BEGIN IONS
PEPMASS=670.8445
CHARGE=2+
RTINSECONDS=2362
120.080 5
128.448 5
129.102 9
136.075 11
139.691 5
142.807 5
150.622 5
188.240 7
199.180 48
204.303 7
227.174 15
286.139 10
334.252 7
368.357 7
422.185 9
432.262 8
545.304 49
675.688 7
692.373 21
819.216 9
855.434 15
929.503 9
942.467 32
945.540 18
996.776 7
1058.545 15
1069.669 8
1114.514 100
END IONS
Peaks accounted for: 120.080 Imm-F, 136.075 Imm-Y, 199.180 a2, 227.174 b2, 286.139 int(LGD), 545.304 y5, 692.373 y6, 855.434 y7, 942.467 y8, 1114.514 y10
Possible peptides:
1. LLGDSYFPATTR - 90%
Mods: none
Chemical formula: C61H93N15O19
Calculated mass: 1339.6772 Da
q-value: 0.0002
Observed mass: 1339.674 Da
Residues the ladder does not order: G3-D4, P8-R12

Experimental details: Species: Flavobacterium johnsoniae UW101. Conditions of this sample: strain: UW101; extract: SDS-PAGE gel bands, trypsin digest. Digestion of the proteins employed trypsin. The mass spectrometer used for acquisition was Orbitrap Fusion Lumos.